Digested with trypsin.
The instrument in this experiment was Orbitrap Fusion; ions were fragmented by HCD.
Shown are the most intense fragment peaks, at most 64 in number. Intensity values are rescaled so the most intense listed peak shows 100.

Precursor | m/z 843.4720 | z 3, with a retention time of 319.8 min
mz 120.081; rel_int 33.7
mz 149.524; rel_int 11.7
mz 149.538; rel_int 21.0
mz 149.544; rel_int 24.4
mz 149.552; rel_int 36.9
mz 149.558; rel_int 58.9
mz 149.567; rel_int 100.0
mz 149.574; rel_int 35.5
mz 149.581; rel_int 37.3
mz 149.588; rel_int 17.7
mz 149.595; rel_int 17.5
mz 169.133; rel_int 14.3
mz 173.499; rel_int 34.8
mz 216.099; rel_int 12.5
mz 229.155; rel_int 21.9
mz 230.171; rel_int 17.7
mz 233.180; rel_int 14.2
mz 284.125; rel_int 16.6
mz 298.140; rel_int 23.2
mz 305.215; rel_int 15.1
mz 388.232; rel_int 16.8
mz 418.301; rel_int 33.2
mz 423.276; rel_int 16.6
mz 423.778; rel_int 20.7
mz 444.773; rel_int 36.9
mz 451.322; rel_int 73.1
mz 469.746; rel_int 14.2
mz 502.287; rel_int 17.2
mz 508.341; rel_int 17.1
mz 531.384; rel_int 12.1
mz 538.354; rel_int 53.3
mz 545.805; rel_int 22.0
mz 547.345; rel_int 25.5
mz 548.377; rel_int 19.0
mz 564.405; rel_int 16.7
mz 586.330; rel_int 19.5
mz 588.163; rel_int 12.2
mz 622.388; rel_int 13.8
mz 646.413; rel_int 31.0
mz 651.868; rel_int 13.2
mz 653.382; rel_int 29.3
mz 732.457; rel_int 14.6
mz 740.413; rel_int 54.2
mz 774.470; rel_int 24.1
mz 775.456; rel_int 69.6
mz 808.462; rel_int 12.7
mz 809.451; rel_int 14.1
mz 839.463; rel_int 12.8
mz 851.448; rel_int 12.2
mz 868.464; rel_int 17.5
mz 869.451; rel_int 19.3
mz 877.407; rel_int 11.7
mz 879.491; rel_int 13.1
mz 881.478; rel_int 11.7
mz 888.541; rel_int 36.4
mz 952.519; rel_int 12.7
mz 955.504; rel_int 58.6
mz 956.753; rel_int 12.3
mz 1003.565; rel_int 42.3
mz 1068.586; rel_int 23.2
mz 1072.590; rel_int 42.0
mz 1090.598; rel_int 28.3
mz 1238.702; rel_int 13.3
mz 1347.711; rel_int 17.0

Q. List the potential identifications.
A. [TMTpro]-LQ[Deamidated]VELDSVTGLLSQSDSK[TMTpro] - 0.99

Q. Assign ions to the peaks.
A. 451.32 y1 | 538.35 y2 | 653.38 y3 | 740.41 y4 | 868.46 y5 | 955.50 y6 | 1068.59 y7 | 1238.70 y9 | 418.30 b1 | 547.35 b2 | 646.41 b3 | 775.46 b4 | 888.54 b5 | 1003.57 b6 | 1090.60 b7 | 851.45 y5-NH3 | 469.75 y6-NH3^2 | 1072.59 b7-H2O | 216.10 int SQ | 305.22 cleaved tag

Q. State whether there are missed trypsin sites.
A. No.